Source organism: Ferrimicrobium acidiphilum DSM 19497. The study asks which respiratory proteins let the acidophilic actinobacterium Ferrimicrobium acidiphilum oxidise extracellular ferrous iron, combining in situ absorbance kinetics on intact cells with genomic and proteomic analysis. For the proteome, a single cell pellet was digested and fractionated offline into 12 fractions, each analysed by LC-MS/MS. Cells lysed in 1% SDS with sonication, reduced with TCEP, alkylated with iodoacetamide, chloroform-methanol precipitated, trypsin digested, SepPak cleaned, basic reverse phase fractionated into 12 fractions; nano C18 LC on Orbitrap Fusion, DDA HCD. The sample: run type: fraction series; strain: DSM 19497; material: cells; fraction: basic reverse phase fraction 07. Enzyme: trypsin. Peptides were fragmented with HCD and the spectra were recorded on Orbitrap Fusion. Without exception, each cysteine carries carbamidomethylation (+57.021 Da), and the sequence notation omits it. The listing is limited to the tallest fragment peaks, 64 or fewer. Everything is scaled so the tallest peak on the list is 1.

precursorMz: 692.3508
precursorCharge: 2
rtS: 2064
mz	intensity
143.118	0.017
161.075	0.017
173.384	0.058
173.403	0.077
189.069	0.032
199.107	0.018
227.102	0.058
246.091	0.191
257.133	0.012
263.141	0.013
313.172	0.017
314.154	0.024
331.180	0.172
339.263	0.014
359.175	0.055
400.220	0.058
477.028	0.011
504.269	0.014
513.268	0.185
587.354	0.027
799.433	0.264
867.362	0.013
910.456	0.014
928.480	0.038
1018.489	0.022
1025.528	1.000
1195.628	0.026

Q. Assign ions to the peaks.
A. y5 at 587.35; y7 +PD at 799.43; y7^2 at 400.22; y8 +E at 928.48; y9 +P at 1025.53; y9^2 at 513.27; y11 +GL at 1195.63; b2 +GM at 189.07; b3 +G at 246.09; b4 +L at 359.18; y8-H2O at 910.46; y9-H2O^2 at 504.27; a2 at 161.08; a4 at 331.18; internal PE-CO at 199.11; internal PE at 227.10

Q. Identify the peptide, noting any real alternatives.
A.
* GMGLPEPDVEALR | confident

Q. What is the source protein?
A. Branched-chain-amino-acid aminotransferase (ilvE1, A0A0D8FYM5), residues 58 to 70.